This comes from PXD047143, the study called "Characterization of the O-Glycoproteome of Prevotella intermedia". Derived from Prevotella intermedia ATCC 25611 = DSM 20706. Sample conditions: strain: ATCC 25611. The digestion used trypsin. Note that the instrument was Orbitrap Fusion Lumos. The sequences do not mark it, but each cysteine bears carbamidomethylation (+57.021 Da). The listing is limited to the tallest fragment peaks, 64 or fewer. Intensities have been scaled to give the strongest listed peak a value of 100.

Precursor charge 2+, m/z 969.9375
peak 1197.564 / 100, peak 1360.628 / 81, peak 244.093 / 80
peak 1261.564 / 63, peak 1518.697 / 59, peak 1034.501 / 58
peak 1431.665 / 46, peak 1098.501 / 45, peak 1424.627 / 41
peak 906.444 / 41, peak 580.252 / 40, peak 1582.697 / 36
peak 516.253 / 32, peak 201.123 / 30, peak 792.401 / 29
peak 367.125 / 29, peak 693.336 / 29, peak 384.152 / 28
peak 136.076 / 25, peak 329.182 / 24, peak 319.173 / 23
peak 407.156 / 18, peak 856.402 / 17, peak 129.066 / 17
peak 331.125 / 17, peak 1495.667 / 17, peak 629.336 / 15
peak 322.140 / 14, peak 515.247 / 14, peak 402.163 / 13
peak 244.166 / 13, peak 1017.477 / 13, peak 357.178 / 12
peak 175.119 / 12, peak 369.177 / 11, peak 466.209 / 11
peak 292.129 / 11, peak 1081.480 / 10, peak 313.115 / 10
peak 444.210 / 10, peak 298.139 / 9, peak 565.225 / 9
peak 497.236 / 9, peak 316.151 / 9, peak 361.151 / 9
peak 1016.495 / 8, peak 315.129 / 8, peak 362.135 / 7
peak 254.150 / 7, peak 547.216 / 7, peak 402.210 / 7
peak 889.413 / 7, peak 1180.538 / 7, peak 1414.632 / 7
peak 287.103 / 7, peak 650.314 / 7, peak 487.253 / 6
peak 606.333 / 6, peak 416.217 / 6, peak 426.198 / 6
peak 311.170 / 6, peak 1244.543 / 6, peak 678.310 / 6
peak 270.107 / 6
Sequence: GADISAYYQNYINM[+15.9949]GSR
Estimated probability: 0.99
Molecular formula: C83H123N23O29S
Error: +1.4 ppm
Bonds covered: 13 of 16
Precursor neutral mass: 1937.860 Da
Termini: one end was not made by the enzyme
Residues the ladder does not order: G1-A2, Q9-N10, G15-S16
Peak assignments:
mz,ion
175.119,y1 +R
319.173,y3 +GS
466.209,y4 +M[+15.9949]
580.252,y5 +N
693.336,y6 +I
856.402,y7 +Y
1098.501,y9 +QN
1261.564,y10 +Y
1424.627,y11 +Y
1495.667,y12 +A
1582.697,y13 +S
129.066,b2 +GA
244.093,b3 +D
357.178,b4 +I
444.210,b5 +S
515.247,b6 +A
678.310,b7 +Y
402.210,y4-64
516.253,y5-64
629.336,y6-64
792.401,y7-64
906.444,y8-64
1034.501,y9-64
1081.480,y9-17
1197.564,y10-64
1244.543,y10-17
1360.628,y11-64
1431.665,y12-64
1518.697,y13-64
426.198,b5-18
497.236,b6-18
329.182,a4
416.217,a5
487.253,a6
650.314,a7
298.139,DIS-18 internal
316.151,DIS internal
322.140,SAY internal
136.076,imm Y